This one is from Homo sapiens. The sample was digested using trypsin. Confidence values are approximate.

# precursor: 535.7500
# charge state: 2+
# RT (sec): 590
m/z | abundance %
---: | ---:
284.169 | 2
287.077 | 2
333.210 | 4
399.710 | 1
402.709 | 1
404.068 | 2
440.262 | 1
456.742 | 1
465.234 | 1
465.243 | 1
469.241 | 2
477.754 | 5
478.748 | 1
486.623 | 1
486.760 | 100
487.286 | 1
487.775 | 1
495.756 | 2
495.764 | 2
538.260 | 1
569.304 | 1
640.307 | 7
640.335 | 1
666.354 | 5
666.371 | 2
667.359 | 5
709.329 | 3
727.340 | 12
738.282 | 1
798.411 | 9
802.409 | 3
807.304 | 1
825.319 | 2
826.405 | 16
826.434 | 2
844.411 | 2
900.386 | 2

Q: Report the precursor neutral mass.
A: Evaluating 2 × (m/z − 1.00728) gives 1069.485 Da.

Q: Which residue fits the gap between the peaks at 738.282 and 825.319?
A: The distance between the peaks is 87.037, which fits the residue mass of serine (S), 87.032.

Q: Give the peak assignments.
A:
y(3) +SVK	333.21
y(7)	900.39
b(6)	738.28
b(7) +S	825.32
y(7)-H3PO4	802.41
b(6)-H3PO4	640.31
b(7)-H3PO4	727.34
b(7)-H2O	807.30
b(8)-H3PO4	826.41
precursor-H3PO4^2+	486.76

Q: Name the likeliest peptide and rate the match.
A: {"AVS[+79.9663]REDSVK": "high, 99%"}

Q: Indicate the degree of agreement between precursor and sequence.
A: Expected m/z 535.7475; deviation +4.6 ppm.

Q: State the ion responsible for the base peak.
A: The ion precursor-H3PO4^2+ gives the peak at m/z 486.760; it corresponds to the whole peptide after loss of phosphoric acid.

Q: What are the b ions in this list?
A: b6 and b7.

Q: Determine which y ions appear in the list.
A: y3 and y7.